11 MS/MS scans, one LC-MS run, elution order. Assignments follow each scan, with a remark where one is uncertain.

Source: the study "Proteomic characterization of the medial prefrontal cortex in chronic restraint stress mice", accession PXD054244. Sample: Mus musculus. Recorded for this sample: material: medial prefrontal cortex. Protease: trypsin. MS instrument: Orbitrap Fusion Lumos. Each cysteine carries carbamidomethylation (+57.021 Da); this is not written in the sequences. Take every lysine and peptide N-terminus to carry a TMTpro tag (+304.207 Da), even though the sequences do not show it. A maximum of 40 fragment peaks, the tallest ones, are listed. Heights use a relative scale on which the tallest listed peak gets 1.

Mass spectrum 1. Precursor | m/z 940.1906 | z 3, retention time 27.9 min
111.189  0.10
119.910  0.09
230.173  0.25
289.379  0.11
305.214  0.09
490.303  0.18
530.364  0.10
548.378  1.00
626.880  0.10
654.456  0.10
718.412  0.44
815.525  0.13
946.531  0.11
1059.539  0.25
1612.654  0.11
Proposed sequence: GQVEPEDPKGQVGPEDPK - fairly confident, 90%
Peak annotations: [(548.378, "y(2)+"), (946.531, "y(6)+"), (490.303, "b(2)+"), (718.412, "b(4)+"), (1059.539, "b(7)+"), (530.364, "y(2)-H2O+")]

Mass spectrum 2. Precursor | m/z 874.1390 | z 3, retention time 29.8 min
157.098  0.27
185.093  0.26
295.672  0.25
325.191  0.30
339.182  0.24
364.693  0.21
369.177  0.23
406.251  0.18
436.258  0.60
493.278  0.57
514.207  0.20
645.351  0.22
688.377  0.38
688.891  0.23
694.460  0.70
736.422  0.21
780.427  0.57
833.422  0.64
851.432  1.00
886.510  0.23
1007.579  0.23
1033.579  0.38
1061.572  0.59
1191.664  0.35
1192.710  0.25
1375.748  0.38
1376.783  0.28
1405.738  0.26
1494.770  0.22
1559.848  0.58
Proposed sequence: MGPSSSPIPSPSPSPTDSKR - fairly confident, 90%
Peak annotations: [(694.460, "y(3)+"), (1007.579, "y(6)+"), (1191.664, "y(8)+"), (1375.748, "y(10)+"), (688.377, "y(10)++"), (1559.848, "y(12)+"), (780.427, "y(12)++"), (436.258, "b(1)+"), (493.278, "b(2)+"), (851.432, "b(6)+"), (1061.572, "b(8)+"), (833.422, "b(6)-H2O+"), (1033.579, "a(8)+"), (157.098, "internal-PS-CO"), (185.093, "internal-PS"), (369.177, "internal-PSPS"), (736.422, "internal-TDSK")]

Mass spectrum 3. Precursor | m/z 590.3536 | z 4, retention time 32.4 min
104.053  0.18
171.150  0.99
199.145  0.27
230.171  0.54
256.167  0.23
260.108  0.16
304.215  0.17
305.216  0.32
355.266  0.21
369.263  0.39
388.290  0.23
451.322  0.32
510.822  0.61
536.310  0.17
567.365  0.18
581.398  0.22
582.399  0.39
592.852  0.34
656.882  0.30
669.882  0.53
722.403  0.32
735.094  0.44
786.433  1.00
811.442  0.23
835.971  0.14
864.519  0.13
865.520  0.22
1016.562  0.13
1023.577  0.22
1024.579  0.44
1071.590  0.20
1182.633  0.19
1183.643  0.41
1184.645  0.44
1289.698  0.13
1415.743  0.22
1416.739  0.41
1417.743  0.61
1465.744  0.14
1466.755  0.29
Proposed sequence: KPADIPNRFEMK - fairly confident, 90%
Peak annotations: [(451.322, "y(1)+"), (669.882, "y(8)++"), (811.442, "y(11)++"), (369.263, "b(1)++"), (510.822, "b(4)++"), (567.365, "b(5)++"), (104.053, "M immonium"), (305.216, "intact tag")]

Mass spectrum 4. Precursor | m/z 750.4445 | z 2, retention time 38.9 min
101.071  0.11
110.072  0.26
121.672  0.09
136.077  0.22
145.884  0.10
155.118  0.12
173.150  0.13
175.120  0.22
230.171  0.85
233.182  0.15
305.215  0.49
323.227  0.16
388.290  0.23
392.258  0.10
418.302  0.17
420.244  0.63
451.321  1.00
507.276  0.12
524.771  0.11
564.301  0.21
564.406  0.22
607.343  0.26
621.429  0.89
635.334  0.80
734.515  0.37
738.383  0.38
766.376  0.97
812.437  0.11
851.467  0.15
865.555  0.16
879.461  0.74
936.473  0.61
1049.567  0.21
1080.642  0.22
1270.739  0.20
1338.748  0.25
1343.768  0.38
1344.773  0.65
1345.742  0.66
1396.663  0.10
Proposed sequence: DSGAMLGLK - confident, 99%
Peak annotations: [(451.321, "y(1)+"), (564.406, "y(2)+"), (621.429, "y(3)+"), (734.515, "y(4)+"), (865.555, "y(5)+"), (1080.642, "y(8)+"), (420.244, "b(1)+"), (507.276, "b(2)+"), (564.301, "b(3)+"), (635.334, "b(4)+"), (766.376, "b(5)+"), (879.461, "b(6)+"), (1049.567, "b(8)+"), (607.343, "a(4)+"), (738.383, "a(5)+"), (851.467, "a(6)+"), (305.215, "intact tag")]

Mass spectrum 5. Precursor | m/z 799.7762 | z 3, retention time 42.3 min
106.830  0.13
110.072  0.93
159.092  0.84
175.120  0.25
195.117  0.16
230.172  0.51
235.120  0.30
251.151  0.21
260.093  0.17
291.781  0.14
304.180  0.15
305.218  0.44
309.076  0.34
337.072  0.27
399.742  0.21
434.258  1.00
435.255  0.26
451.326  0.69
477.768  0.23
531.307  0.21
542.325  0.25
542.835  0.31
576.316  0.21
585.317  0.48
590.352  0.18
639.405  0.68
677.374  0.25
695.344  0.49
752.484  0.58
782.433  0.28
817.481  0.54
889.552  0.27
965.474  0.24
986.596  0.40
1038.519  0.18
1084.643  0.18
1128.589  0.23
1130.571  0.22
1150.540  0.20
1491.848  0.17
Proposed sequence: EPPLGASGDWPPHLSTK - confident, 99%
Peak annotations: [(451.326, "y(1)+"), (639.405, "y(3)+"), (752.484, "y(4)+"), (889.552, "y(5)+"), (986.596, "y(6)+"), (542.325, "y(7)++"), (434.258, "b(1)+"), (531.307, "b(2)+"), (1128.589, "b(9)+"), (235.120, "internal-PH"), (251.151, "internal-HL"), (110.072, "H immonium"), (159.092, "W immonium")]

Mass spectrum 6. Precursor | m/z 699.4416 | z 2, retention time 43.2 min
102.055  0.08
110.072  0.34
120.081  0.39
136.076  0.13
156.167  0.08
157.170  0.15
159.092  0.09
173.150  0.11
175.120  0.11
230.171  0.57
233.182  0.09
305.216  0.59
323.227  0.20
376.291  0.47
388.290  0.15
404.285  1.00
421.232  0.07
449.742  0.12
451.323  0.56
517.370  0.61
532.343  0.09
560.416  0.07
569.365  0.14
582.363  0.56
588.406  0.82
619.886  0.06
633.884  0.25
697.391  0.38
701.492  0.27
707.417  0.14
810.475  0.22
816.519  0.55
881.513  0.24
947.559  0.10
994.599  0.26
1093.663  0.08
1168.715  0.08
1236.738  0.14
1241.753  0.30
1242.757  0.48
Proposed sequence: VLAIDMK - confident, 99%
Peak annotations: [(451.323, "y(1)+"), (582.363, "y(2)+"), (697.391, "y(3)+"), (810.475, "y(4)+"), (881.513, "y(5)+"), (994.599, "y(6)+"), (404.285, "b(1)+"), (517.370, "b(2)+"), (588.406, "b(3)+"), (701.492, "b(4)+"), (816.519, "b(5)+"), (947.559, "b(6)+"), (376.291, "a(1)+"), (560.416, "a(3)+"), (305.216, "intact tag")]

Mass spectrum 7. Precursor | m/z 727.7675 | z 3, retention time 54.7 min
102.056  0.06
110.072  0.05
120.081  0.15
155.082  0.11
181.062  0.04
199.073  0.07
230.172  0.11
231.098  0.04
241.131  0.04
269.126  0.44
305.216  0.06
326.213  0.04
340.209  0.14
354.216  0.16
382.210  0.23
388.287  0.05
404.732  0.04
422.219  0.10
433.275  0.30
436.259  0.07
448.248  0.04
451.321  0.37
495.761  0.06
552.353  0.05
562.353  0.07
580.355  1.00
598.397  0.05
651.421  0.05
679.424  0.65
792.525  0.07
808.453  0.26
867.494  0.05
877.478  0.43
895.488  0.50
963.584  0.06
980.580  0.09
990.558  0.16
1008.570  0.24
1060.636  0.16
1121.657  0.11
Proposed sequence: QFVESLLPGNLVEK - confident, 99%
Peak annotations: [(451.321, "y(1)+"), (792.525, "y(4)+"), (963.584, "y(6)+"), (1060.636, "y(7)+"), (433.275, "b(1)+"), (808.453, "b(4)+"), (895.488, "b(5)+"), (1008.570, "b(6)+"), (1121.657, "b(7)+"), (562.353, "y(2)-H2O+"), (877.478, "b(5)-H2O+"), (990.558, "b(6)-H2O+"), (552.353, "a(2)+"), (651.421, "a(3)+"), (867.494, "a(5)+"), (980.580, "a(6)+"), (155.082, "internal-PG"), (269.126, "internal-PGN"), (382.210, "internal-LPGN"), (102.056, "E immonium"), (120.081, "F immonium"), (305.216, "intact tag")]

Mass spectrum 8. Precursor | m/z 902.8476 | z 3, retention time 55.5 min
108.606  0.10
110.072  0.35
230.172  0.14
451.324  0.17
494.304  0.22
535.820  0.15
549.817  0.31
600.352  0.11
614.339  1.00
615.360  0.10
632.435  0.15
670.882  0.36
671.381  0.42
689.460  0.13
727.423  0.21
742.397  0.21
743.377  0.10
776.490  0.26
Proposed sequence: TLLGSHGQELLIEGLVCMK - confident, 99%
Peak annotations: [(451.324, "y(1)+"), (742.397, "y(3)+"), (632.435, "b(3)+"), (689.460, "b(4)+"), (776.490, "b(5)+"), (549.817, "b(8)++"), (614.339, "b(9)++"), (670.882, "b(10)++"), (727.423, "b(11)++"), (110.072, "H immonium"), (671.381, "b(10)++ isotope")]

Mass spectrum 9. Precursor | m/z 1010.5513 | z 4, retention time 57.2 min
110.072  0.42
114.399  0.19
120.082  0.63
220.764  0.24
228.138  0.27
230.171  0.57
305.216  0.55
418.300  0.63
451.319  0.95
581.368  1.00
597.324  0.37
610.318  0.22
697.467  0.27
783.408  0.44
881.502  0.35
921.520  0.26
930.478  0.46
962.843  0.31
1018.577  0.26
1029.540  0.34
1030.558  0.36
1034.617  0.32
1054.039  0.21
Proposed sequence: EYWFVLTAENLSWYKDDEEKEK - tentative, 60%; else something unlisted - tentative, 40%
Peak annotations: [(451.319, "y(1)+"), (597.324, "b(2)+"), (783.408, "b(3)+"), (930.478, "b(4)+"), (1029.540, "b(5)+"), (120.082, "F immonium"), (305.216, "intact tag")]

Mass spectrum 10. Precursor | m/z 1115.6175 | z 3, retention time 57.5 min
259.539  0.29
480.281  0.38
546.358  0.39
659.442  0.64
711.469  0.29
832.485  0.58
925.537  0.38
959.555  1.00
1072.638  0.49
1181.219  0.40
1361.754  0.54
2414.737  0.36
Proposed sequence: IQIGDQIIAVDGTNLQGFTNQQAVEVLR - tentative, 60%; else something unlisted - tentative, 40%
Peak annotations: [(546.358, "b(2)+"), (659.442, "b(3)+"), (959.555, "b(6)+"), (1072.638, "b(7)+")]

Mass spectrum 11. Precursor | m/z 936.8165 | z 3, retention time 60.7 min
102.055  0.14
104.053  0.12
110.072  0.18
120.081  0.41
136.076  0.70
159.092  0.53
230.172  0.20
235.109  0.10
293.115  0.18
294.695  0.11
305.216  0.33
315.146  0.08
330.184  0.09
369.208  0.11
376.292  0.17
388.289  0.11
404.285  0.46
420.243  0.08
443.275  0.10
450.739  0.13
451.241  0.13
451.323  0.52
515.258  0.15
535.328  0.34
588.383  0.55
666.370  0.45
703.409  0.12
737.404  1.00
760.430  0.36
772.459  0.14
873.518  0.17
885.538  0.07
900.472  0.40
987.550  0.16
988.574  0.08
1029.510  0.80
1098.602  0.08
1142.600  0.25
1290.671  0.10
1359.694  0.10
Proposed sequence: VMMAYELFSMWQNLGDHK - confident, 99%
Peak annotations: [(451.323, "y(1)+"), (588.383, "y(2)+"), (294.695, "y(2)++"), (703.409, "y(3)+"), (760.430, "y(4)+"), (873.518, "y(5)+"), (987.550, "y(6)+"), (404.285, "b(1)+"), (535.328, "b(2)+"), (666.370, "b(3)+"), (737.404, "b(4)+"), (900.472, "b(5)+"), (1029.510, "b(6)+"), (1142.600, "b(7)+"), (1098.602, "y(7)-NH3+"), (376.292, "a(1)+"), (235.109, "internal-AY"), (293.115, "internal-YE"), (315.146, "internal-WQ"), (102.055, "E immonium"), (104.053, "M immonium"), (110.072, "H immonium"), (120.081, "F immonium"), (136.076, "Y immonium"), (159.092, "W immonium"), (305.216, "intact tag")]